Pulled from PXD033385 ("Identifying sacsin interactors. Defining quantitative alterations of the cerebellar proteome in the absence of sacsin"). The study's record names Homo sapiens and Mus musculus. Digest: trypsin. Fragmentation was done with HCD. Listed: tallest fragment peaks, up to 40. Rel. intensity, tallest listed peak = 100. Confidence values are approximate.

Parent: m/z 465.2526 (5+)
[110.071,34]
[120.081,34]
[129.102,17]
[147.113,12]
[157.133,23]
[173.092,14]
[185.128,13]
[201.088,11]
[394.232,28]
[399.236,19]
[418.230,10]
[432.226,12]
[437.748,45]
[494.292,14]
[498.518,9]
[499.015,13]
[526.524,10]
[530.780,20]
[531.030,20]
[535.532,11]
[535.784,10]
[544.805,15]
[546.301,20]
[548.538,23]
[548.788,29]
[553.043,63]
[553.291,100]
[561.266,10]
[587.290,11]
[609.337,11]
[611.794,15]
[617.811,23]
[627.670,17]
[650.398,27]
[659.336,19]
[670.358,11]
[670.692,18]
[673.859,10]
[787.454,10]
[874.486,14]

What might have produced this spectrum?
LAEQHRQIEETLSHFRLSK
Certainty: firm

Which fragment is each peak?
imm. H 110.071; imm. F 120.081; y1-H2O 129.102; y1 147.113; a2 157.133; int AE-CO 173.092; b2 185.128; int AE 201.088; y6^2+ 394.232; b7^2+ 432.226; y7^2+ 437.748; y8^2+ 494.292; y9^2+ 544.805; b9^2+ 553.291; y10^2+ 609.337; b10^2+ 617.811; y15^3+ 627.670; y5 650.398; b16^3+ 659.336; y16^3+ 670.358; y16^3+ isotope 670.692; y11^2+ 673.859; y6 787.454; y7 874.486